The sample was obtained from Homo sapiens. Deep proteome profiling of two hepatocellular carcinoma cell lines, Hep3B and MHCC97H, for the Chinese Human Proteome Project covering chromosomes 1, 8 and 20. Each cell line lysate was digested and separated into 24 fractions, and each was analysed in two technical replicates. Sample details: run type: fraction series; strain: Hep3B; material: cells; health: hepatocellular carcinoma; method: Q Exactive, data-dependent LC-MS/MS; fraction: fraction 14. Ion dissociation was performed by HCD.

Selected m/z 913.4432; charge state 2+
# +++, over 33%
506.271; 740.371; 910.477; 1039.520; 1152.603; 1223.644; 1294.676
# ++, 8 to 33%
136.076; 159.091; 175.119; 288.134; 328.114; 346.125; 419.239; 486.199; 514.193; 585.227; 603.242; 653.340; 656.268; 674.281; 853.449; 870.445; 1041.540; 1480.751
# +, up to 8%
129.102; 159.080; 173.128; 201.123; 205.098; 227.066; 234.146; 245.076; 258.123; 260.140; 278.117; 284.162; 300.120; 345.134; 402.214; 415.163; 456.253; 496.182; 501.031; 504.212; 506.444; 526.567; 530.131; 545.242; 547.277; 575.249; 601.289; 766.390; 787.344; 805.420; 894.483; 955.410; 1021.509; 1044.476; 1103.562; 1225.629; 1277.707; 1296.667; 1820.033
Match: EDTWAALEGLSFSPFR
Probability correct: 99%
Bond coverage: 13 of 15
Taxon: Homo sapiens
Neutral mass: 1824.872 Da
Order not shown by the fragments: E1-D2, P14-F15
Fragment ions:
175.119	y1
419.239	y3
506.271	y4
653.340	y5
740.371	y6
853.449	y7
910.477	y8
1039.520	y9
1152.603	y10
1223.644	y11
1294.676	y12
1480.751	y13
245.076	b2
346.125	b3
603.242	b5
674.281	b6
402.214	y3-17
1021.509	y9-18
227.066	b2-18
328.114	b3-18
514.193	b4-18
585.227	b5-18
656.268	b6-18
955.410	b9-18
575.249	a5
173.128	int. LS-28
201.123	int. LS
258.123	int. WA
260.140	int. TW-28
288.134	int. TW
159.091	W immonium